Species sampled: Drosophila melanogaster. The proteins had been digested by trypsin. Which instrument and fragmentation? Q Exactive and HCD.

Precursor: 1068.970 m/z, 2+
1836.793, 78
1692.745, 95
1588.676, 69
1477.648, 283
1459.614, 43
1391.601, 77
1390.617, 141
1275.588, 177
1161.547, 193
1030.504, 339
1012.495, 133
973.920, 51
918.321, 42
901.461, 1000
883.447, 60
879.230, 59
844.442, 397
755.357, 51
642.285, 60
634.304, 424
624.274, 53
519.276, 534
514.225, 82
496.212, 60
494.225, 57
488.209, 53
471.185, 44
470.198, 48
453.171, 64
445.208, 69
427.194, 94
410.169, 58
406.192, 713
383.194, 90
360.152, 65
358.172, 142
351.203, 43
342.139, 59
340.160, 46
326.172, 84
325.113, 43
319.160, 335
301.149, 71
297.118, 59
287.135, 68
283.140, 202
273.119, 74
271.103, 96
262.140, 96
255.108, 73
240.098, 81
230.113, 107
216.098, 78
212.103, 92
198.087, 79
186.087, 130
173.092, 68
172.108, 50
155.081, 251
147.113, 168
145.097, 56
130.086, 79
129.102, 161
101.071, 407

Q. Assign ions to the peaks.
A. 147.11 = y1 | 262.14 = y2 | 319.16 = y3 | 406.19 = y4 | 519.28 = y5 | 634.30 = y6 | 844.44 = y8 | 901.46 = y9 | 1030.50 = y10 | 1161.55 = y11 | 1275.59 = y12 | 1390.62 = y13 | 1477.65 = y14 | 1692.75 = y16 | 1836.79 = y18 | 173.09 = b2 | 301.15 = b3 | 358.17 = b4 | 445.21 = b5 | 129.10 = y1-H2O | 130.09 = y1-NH3 | 883.45 = y9-H2O | 1012.50 = y10-H2O | 1588.68 = y15-NH3 | 973.92 = y19-H2O^2 | 155.08 = b2-H2O | 283.14 = b3-H2O | 340.16 = b4-H2O | 427.19 = b5-H2O | 514.23 = b6-H2O | 642.29 = b7-H2O | 145.10 = a2 | 186.09 = internal-QG | 198.09 = internal-SQ-H2O | 212.10 = internal-TQ-H2O | 216.10 = internal-SQ | 230.11 = internal-TQ | 255.11 = internal-QGS-H2O | 273.12 = internal-QGS | 287.14 = internal-TQG | 326.17 = internal-PLD | 360.15 = internal-QGSS | 383.19 = internal-GPLD | 101.07 = imm(Q)

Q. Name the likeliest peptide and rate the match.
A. ATQGSSQSDNMEGPLDLSGDK (secure)